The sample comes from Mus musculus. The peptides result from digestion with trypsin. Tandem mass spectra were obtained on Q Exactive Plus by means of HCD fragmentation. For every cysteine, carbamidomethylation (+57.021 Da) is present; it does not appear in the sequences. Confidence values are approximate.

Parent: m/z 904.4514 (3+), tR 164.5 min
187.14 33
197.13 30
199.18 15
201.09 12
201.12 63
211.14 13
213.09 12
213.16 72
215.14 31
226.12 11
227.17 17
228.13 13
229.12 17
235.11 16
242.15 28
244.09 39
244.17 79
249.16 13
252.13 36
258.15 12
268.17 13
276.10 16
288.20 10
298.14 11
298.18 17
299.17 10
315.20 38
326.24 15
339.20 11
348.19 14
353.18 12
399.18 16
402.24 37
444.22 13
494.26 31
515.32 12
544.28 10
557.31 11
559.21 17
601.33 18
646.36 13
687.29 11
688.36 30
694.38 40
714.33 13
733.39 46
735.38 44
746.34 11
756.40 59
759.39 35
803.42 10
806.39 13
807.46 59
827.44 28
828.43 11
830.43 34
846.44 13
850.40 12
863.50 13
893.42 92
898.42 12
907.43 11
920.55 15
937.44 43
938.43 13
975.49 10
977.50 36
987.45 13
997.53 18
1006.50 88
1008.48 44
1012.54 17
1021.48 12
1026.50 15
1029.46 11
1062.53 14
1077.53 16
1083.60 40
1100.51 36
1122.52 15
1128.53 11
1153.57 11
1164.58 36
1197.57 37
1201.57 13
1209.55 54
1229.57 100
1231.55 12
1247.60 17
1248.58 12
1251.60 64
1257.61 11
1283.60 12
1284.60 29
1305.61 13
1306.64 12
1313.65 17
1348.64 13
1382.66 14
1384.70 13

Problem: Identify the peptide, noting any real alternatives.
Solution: VLIFTSPCSVDQLSSALCSMLSAPK (very strong, 99%)

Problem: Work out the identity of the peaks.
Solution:
ion	m/z
y(2) +PK	244.17
y(3) +A	315.20
y(4) +S	402.24
y(5) +L	515.32
y(6) +M	646.36
y(7) +S	733.39
y(8) +C	893.42
y(9) +L	1006.50
y(10) +A	1077.53
y(11) +S	1164.58
y(12) +S	1251.60
y(24)++	1306.64
b(2) +VL	213.16
b(3) +I	326.24
y(3)-NH3	298.18
y(5)-H2O++	249.16
PCSVD internal	559.21

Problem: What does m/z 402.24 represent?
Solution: The signal at m/z 402.24 is annotated y(4): the last 4 residues (SAPK), charge 1+.

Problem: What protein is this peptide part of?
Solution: Tuberin (Tsc2, Q61037), residues 721 to 745.

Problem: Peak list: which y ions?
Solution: y2, y3, y4, y5, y6, y7, y8, y9, y10, y11, y12 and y24.

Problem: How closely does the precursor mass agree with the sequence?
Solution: m/z (calc) = 904.4533; error = -2.1 ppm.